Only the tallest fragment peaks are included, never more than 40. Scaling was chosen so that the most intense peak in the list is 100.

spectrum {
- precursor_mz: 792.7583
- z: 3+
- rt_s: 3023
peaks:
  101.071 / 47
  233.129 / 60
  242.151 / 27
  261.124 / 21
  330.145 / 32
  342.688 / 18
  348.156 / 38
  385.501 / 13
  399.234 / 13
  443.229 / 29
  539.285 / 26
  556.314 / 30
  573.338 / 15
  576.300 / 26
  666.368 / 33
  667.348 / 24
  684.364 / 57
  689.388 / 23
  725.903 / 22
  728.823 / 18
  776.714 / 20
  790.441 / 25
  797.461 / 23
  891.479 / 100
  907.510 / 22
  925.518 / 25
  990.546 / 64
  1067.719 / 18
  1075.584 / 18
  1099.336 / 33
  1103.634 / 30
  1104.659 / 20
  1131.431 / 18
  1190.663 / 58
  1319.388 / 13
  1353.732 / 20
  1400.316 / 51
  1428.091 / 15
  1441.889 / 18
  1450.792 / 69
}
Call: QTVNLQLQPYSLVTTLNSDLK at M+1 - fairly confident
PTMs: none
Share of listed intensity explained: 75%
Bonds covered: 13 of 20
From protein: Apolipoprotein B-100 (APOB, P04114)
Observed mass: 2375.253 Da (M+1 peak)
Residues the ladder does not order: Q1-N4, N17-K21
Interpreted peaks: a1 = 101.071, int(PY-CO) = 233.129, int(LQ) = 242.151, int(PY) = 261.124, int(PYS-H2O) = 330.145, int(PYS) = 348.156, b4 = 443.229, b5-NH3 = 539.285, b5 = 556.314, y5 = 576.300, b6-H2O = 666.368, b6-NH3 = 667.348, b6 = 684.364, y6 = 689.388, y13^2 = 725.903, y7 = 790.441, b7 = 797.461, y8 = 891.479, b8-H2O = 907.510, b8 = 925.518, y9 = 990.546, y10 = 1103.634, y11 = 1190.663, y12 = 1353.732, y13 = 1450.792

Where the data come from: The sample derives from Homo sapiens. For digestion, trypsin was used. Precursor fragmentation: HCD.